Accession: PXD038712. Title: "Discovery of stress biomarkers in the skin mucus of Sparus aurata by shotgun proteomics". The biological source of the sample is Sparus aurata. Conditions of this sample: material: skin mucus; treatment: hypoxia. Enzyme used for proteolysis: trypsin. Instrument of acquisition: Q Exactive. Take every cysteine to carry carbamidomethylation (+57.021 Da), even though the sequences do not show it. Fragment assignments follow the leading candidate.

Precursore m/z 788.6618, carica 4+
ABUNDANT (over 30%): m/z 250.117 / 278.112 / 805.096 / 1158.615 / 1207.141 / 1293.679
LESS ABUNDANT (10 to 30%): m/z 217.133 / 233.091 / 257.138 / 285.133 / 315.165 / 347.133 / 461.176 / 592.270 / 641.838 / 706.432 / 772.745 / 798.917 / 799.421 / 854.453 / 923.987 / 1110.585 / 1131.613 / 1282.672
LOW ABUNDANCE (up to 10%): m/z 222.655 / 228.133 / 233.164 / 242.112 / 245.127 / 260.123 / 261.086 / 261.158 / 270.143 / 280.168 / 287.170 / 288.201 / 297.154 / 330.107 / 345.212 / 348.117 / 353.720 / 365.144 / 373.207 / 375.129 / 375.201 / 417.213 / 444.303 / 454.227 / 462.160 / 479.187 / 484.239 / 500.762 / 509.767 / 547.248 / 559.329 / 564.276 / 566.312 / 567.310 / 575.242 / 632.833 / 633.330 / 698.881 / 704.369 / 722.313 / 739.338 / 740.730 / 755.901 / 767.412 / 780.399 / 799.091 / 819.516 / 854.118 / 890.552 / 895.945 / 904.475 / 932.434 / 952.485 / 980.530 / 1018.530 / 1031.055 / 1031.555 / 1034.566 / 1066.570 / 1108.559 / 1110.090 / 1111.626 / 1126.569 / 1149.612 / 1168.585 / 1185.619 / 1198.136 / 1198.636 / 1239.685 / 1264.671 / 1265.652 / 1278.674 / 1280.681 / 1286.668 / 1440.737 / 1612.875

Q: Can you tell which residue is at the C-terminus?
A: Arginine, R.

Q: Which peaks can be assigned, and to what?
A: [(217.133, "internal-FP-CO"), (222.655, "y3(2+)"), (228.133, "internal-NI"), (233.164, "internal-IF-CO"), (242.112, "internal-SAT-H2O"), (245.127, "internal-FP"), (250.117, "a2"), (260.123, "internal-SAT"), (261.086, "b2-NH3"), (261.158, "internal-IF"), (278.112, "b2"), (280.168, "y4(2+)"), (297.154, "internal-SNI-H2O"), (315.165, "internal-SNI"), (347.133, "b3-H2O"), (348.117, "b3-NH3"), (365.144, "b3"), (373.207, "internal-SATL"), (375.201, "internal-NIF"), (444.303, "y3"), (454.227, "internal-PPSAT"), (461.176, "b4-H2O"), (462.160, "b4-NH3"), (479.187, "b4"), (559.329, "y4"), (564.276, "a5"), (567.310, "internal-PPSATL"), (575.242, "b5-NH3"), (592.270, "b5"), (632.833, "y11-H2O(2+)"), (633.330, "y11-NH3(2+)"), (641.838, "y11(2+)"), (722.313, "b6-NH3"), (739.338, "b6"), (772.745, "y21(3+)"), (798.917, "y14(2+)"), (799.421, "y14(2+) 13C"), (805.096, "y22(3+)"), (854.118, "y23(3+)"), (854.453, "y23(3+) 13C"), (923.987, "y16(2+)"), (980.530, "y17(2+)"), (1031.055, "y18(2+)"), (1031.555, "y18(2+) 13C"), (1066.570, "y19(2+)"), (1110.090, "y20(2+)"), (1110.585, "y20(2+) 13C"), (1149.612, "y21-H2O(2+)"), (1158.615, "y21(2+)"), (1168.585, "y10-NH3"), (1185.619, "y10"), (1198.136, "y22-H2O(2+)"), (1198.636, "y22-NH3(2+)"), (1207.141, "y22(2+)"), (1265.652, "y11-NH3"), (1280.681, "y23(2+)"), (1282.672, "y11")]

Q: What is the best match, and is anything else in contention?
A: NYSNIFPPSATLHLSNIPPSVVEDDLRR (near certain)

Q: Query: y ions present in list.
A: y3, y4, y10, y11, y14, y16, y17, y18, y19, y20, y21, y22 and y23.

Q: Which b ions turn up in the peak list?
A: b2, b3, b4, b5 and b6.

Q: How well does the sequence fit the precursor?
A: Computed m/z 788.6597, giving +2.6 ppm error.

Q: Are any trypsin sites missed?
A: 1 missed, following R27.